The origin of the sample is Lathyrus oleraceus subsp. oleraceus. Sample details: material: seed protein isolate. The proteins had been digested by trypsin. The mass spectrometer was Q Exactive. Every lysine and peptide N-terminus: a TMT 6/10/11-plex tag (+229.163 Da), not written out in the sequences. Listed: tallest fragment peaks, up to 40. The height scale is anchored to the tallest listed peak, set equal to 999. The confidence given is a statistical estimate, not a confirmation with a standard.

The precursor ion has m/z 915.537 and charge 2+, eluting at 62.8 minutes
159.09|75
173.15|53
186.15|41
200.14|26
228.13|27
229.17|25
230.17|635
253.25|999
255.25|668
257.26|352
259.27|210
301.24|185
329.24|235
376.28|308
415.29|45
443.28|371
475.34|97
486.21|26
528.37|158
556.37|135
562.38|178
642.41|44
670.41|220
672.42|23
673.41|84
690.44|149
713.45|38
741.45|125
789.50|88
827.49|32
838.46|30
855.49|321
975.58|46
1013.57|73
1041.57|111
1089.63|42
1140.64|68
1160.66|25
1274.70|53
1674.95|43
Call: VNINANWVQSVK
Assignment confidence: secure
Mods: only the fixed ones; Backbone bonds with an ion: 11 of 11; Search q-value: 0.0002
Interpreted peaks:
mz,ion
159.09,imm. W
200.14,NI-CO internal
228.13,NI internal
230.17,cleaved tag
301.24,a1
329.24,b1
376.28,y1
415.29,a2
443.28,b2
475.34,y2
486.21,NANW internal
528.37,a3
556.37,b3
562.38,y3
642.41,a4
670.41,b4
672.42,y4-H2O
673.41,y4-NH3
690.44,y4
713.45,a5
741.45,b5
789.50,y5
827.49,a6
838.46,b6-NH3
855.49,b6
975.58,y6
1013.57,a7
1041.57,b7
1089.63,y7
1140.64,b8
1160.66,y8
1274.70,y9